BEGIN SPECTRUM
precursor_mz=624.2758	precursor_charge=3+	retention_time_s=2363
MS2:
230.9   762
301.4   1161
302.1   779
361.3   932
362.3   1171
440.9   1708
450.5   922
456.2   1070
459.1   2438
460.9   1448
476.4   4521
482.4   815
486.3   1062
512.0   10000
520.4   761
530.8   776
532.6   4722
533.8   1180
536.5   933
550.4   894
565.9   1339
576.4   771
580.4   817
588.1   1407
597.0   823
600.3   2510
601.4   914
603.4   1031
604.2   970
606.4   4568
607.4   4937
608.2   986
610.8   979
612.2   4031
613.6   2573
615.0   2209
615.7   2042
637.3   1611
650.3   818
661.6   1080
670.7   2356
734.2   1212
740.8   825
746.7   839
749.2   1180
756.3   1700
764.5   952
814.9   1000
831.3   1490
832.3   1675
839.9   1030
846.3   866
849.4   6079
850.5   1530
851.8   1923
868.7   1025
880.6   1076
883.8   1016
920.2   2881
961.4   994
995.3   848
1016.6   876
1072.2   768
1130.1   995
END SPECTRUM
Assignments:
512.0,b9++
849.4,y7
476.4,b8++
920.2,y8
670.7,b12++
440.9,b7++
832.3,y7-NH3
637.3,b5
850.5,y7 isotope
831.3,y7-H2O
460.9,y8++
734.2,y6
839.9,b15-H2O++
361.3,y2
520.4,b4-H2O
Candidates, best first:
1. HWDVVNEAADDSGNWR (90%)
Calculated mass: 1869.8030 Da
Mass error: +1.4 ppm
Observed mass: 1869.806 Da
Residues the ladder does not order: H1-V5, N6-E7, D11-S12, G13-N14, W15-R16

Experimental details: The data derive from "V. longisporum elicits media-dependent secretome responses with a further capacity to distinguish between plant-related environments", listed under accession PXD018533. Derived from Verticillium longisporum. Sample details: strain: Vl43; material: culture supernatant (exoproteome); medium: simulated xylem medium; time: 4 days in test medium after 4 days pre-culture. The enzyme used for digestion was trypsin. Recorded with CID fragmentation (instrument: LTQ Orbitrap Velos). Fragments were measured at unit resolution, so match them within 0.5 m/z.